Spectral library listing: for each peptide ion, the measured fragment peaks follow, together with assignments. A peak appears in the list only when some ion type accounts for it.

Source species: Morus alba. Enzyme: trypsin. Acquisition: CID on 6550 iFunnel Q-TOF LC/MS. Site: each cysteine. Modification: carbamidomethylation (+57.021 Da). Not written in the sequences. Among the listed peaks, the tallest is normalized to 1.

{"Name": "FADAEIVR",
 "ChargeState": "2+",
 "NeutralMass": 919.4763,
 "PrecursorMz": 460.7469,
 "peakList": {"72.081": [0.20, "imm(V)"], "86.097": [0.22, "imm(L/I)"], "120.080": [1.00, "imm(F)"], "175.116": [0.21, "y1"], "191.116": [0.99, "a2"], "219.112": [0.67, "b2"], "334.136": [0.13, "b3"], "387.271": [0.11, "y3"], "405.176": [0.07, "b4"], "516.317": [0.18, "y4"], "587.344": [0.11, "y5"], "647.312": [0.05, "b6"], "702.374": [0.75, "y6"], "773.419": [0.23, "y7"]}}
Estimated confidence: 99%

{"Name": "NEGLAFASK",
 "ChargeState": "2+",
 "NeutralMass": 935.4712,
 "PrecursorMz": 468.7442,
 "peakList": {"60.043": [0.40, "imm(S)"], "86.096": [0.87, "imm(L/I)"], "216.097": [0.55, "a2"], "226.081": [0.29, "b2-H2O"], "227.062": [0.18, "b2-NH3"], "244.093": [0.50, "b2"], "397.165": [0.11, "b4-NH3"], "414.199": [0.27, "b4"], "452.244": [0.38, "y4"], "459.731": [0.18, "precursor-H2O++"], "485.243": [0.12, "b5"], "523.288": [0.32, "y5"], "636.361": [0.30, "y6"], "693.392": [1.00, "y7"]}}
Estimated confidence: 95%